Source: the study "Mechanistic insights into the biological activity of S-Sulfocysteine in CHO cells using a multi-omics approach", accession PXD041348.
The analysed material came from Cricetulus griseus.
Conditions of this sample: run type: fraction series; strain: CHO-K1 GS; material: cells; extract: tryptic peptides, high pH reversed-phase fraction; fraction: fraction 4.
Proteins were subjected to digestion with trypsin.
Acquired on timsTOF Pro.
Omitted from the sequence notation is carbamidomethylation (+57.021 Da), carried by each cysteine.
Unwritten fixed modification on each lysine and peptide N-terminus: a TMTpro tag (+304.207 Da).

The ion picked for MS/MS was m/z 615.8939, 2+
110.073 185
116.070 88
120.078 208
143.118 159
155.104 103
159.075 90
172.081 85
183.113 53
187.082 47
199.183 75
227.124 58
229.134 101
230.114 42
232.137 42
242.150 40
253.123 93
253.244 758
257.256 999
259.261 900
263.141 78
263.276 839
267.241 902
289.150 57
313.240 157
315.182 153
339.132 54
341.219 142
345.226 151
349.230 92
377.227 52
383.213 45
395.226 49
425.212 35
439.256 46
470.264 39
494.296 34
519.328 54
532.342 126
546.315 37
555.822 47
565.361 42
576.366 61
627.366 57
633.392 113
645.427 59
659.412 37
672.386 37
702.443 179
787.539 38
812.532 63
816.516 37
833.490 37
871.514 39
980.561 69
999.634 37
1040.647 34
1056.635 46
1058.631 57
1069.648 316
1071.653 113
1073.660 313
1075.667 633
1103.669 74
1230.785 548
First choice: NLLGLALGR (0.90)
Mods: only the fixed ones; Elemental formula: C49[13C]7H100N14[15N]2O14; Calculated mass: 1229.7780 Da; Precursor error: -3.9 ppm; Cleavages seen: 6 of 8; Measured neutral mass: 1229.773 Da; Order taken from the database: L5-A6, G8-R9
Identified fragments: 232.137 (y2), 345.226 (y3), 532.342 (b2), 645.427 (b3), 702.443 (b4), 812.532 (y8), 999.634 (b7), 1230.785 (prec)